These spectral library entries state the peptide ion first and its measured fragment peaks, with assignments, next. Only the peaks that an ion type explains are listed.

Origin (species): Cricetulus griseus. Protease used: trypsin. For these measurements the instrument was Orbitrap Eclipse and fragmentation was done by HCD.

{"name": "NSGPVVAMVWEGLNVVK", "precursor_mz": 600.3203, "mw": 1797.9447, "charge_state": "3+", "peaks": [[159.091, 1.00, "imm W"], [944.514, 0.74, "y8"], [758.444, 0.66, "y7"], [629.400, 0.65, "y6"], [625.333, 0.30, "b7"], [739.353, 0.27, "b8-NH3"], [464.250, 0.26, "y8-NH3^2+"], [608.306, 0.26, "b7-NH3"], [246.180, 0.17, "y2"], [455.226, 0.17, "b5"], [838.416, 0.16, "b9-NH3"], [537.258, 0.14, "b6-NH3"], [174.087, 0.14, "a2"], [554.289, 0.13, "b6"], [459.286, 0.13, "y4"], [607.319, 0.13, "b7-H2O"], [1043.581, 0.12, "y9"]]}
Match confidence: 99%

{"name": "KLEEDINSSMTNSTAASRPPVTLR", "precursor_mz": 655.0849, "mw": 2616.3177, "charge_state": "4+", "peaks": [[735.903, 1.00, "y14^2+"], [685.379, 0.63, "y13^2+"], [628.358, 0.49, "y12^2+"], [534.320, 0.38, "y10^2+"], [584.843, 0.36, "y11^2+"], [728.383, 0.36, "b6"], [801.424, 0.32, "y15^2+"], [727.390, 0.25, "y14-NH3^2+"], [615.298, 0.25, "b5"], [844.948, 0.19, "y16^2+"], [498.802, 0.18, "y9^2+"], [1016.489, 0.18, "b9"], [201.123, 0.17, "int. VT"], [792.916, 0.16, "y15-NH3^2+"], [888.464, 0.15, "y17^2+"], [842.426, 0.14, "b7"], [998.466, 0.14, "b9-H2O"], [1147.521, 0.11, "b10"], [792.422, 0.10, "y15-H2O^2+"], [676.874, 0.10, "y13-NH3^2+"], [911.443, 0.10, "b8-H2O"], [456.225, 0.09, "b8-H2O^2+"], [682.427, 0.09, "y6"], [929.449, 0.09, "b8"], [228.134, 0.08, "int. IN"]]}
Match confidence: 99%

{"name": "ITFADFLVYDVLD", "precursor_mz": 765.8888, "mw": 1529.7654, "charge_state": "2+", "peaks": [[247.129, 1.00, "y2"], [378.165, 0.72, "int. VYD"], [279.096, 0.60, "int. YD"], [695.336, 0.50, "b6"], [808.424, 0.46, "b7"], [907.489, 0.45, "b8"], [677.328, 0.37, "b6-H2O"], [213.160, 0.28, "int. LV"], [435.187, 0.25, "int. TFAD"], [790.416, 0.23, "b7-H2O"], [548.270, 0.22, "b5"], [215.139, 0.20, "b2"], [491.250, 0.20, "int. LVYD"], [889.487, 0.19, "b8-H2O"], [1185.583, 0.16, "b10"], [334.139, 0.16, "int. FAD"], [360.225, 0.16, "int. FLV"], [475.257, 0.16, "int. DFLV"], [187.143, 0.15, "a2"], [261.160, 0.14, "int. FL"], [215.101, 0.13, "int. DV"], [187.107, 0.13, "int. DV-CO"], [185.165, 0.11, "int. LV-CO"]]}
Match confidence: 99%

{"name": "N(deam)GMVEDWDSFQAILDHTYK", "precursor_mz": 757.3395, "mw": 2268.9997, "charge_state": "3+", "peaks": [[304.096, 1.00, "b3"], [776.390, 0.83, "y6"], [960.513, 0.80, "y8"], [934.926, 0.62, "y15^2+ M+1"], [889.479, 0.57, "y7"], [159.092, 0.44, "imm W"], [663.306, 0.44, "y5"], [934.429, 0.42, "y15^2+"], [1088.572, 0.41, "y9"], [548.283, 0.38, "y4"], [1322.672, 0.34, "y11"], [983.968, 0.34, "y16^2+"], [1071.551, 0.31, "y9-NH3"], [203.121, 0.31, "int. MV-CO"], [869.907, 0.30, "y14^2+"], [1235.625, 0.28, "y10"], [812.892, 0.27, "y13^2+ M+1"], [375.169, 0.26, "a4"], [1437.707, 0.25, "y12"], [403.164, 0.25, "b4"], [302.115, 0.25, "int. DW"], [812.390, 0.23, "y13^2+"], [173.055, 0.21, "b2"], [276.101, 0.20, "a3"], [411.223, 0.19, "y3"], [344.145, 0.19, "int. VED"], [925.421, 0.18, "y15-H2O^2+"], [719.351, 0.18, "y12^2+"], [201.123, 0.16, "int. VE-CO"], [310.176, 0.15, "y2"], [804.383, 0.14, "y13-NH3^2+ M+1"], [274.120, 0.13, "int. DW-CO"], [385.150, 0.13, "b4-H2O"], [662.337, 0.12, "y11^2+ M+1"], [661.836, 0.12, "y11^2+"], [417.141, 0.12, "int. DWD"], [975.446, 0.11, "y16-NH3^2+"], [229.120, 0.11, "int. VE"], [532.204, 0.11, "b5"], [231.117, 0.10, "int. MV"], [389.144, 0.10, "int. WDS"], [245.077, 0.10, "int. ED"], [647.237, 0.10, "b6"], [536.283, 0.09, "y9-NH3^2+"], [803.876, 0.09, "y13-NH3^2+"], [530.276, 0.09, "y4-H2O"], [942.497, 0.08, "y8-H2O"]]}
Match confidence: 98%